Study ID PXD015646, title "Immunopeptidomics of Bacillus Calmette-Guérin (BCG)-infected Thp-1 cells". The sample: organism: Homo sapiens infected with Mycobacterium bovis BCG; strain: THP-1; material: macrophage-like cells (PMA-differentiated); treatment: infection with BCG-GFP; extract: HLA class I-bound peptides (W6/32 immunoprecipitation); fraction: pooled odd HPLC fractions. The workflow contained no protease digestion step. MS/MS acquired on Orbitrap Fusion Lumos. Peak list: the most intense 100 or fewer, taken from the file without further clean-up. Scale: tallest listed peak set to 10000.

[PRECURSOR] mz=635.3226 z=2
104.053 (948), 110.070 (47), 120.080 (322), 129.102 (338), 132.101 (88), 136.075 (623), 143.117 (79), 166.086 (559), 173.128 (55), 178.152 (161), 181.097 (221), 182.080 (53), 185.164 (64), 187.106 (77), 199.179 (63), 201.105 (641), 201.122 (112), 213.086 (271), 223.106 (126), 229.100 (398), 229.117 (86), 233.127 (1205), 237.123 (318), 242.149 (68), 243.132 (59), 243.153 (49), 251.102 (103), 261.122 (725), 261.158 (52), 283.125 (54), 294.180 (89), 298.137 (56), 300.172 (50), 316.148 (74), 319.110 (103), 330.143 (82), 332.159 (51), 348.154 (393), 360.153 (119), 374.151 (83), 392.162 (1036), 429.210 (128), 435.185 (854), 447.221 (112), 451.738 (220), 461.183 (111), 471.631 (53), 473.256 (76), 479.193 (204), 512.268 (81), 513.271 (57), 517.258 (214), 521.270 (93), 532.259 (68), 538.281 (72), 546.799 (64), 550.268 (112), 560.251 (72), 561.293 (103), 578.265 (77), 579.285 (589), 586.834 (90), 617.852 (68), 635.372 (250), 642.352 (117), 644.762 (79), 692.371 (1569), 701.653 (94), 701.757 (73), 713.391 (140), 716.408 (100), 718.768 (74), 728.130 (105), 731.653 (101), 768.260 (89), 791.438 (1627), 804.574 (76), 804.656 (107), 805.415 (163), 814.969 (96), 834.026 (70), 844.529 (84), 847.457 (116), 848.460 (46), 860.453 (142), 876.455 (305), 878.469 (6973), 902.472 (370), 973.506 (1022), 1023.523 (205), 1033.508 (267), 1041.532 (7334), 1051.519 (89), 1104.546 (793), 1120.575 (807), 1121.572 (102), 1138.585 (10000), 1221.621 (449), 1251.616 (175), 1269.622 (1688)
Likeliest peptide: MPYSVIRGEAF [good]
Error: +6.5 ppm
Annotation:
104.053 → immonium M
120.080 → immonium F
136.075 → immonium Y
166.086 → y1
187.106 → internal-SV
201.105 → a2
223.106 → internal-YS-CO
229.100 → b2
233.127 → internal-PY-CO
237.123 → y2
251.102 → internal-YS
261.122 → internal-PY
348.154 → y3-H2O
374.151 → b3-H2O
392.162 → b3
447.221 → internal-PYSV
461.183 → b4-H2O
479.193 → b4
512.268 → y9-H2O++
517.258 → b9++
521.270 → y9++
550.268 → a5
560.251 → b5-H2O
578.265 → b5
579.285 → y5
692.371 → y6
716.408 → internal-PYSVIR
791.438 → y7
860.453 → y8-H2O
878.469 → y8
1023.523 → y9-H2O
1033.508 → b9
1041.532 → y9
1104.546 → b10
1120.575 → y10-H2O
1121.572 → y10-H2O iso1
1138.585 → y10
1269.622 → precursor